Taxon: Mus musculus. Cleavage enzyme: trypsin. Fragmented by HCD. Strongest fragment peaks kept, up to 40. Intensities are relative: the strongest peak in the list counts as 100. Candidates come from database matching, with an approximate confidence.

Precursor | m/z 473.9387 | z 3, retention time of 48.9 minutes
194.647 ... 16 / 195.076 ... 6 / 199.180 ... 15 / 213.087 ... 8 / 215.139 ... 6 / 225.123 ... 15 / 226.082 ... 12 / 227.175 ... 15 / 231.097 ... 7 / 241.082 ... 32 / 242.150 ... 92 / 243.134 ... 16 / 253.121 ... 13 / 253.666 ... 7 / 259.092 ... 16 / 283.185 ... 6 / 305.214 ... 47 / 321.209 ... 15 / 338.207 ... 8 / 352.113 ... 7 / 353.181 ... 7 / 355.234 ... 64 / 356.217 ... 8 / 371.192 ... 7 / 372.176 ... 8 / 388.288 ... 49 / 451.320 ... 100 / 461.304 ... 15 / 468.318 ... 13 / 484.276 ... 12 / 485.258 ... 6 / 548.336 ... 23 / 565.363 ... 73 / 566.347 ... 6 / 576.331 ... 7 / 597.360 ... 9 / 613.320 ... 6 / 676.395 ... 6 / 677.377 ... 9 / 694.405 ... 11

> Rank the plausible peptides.
LQLLEEENK[TMTpro]
Match confidence: high

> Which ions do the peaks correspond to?
ion	m/z
internal-LL-CO	199.180
internal-LE-CO	215.139
b(2)-NH3	225.123
internal-LL	227.175
internal-EE-CO	231.097
internal-EE-H2O	241.082
b(2)	242.150
internal-LE	243.134
internal-EE	259.092
y(2)++	283.185
whole tag	305.214
b(3)-NH3	338.207
b(3)	355.234
internal-LLE	356.217
internal-LEE	372.176
y(1)	451.320
b(4)	468.318
internal-QLLE	484.276
internal-LLEE	485.258
y(2)-NH3	548.336
y(2)	565.363
b(5)	597.360
y(3)-H2O	676.395
y(3)-NH3	677.377
y(3)	694.405

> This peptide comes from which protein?
Mitochondrial fission factor (Mff, Q6PCP5), residues 256 to 264.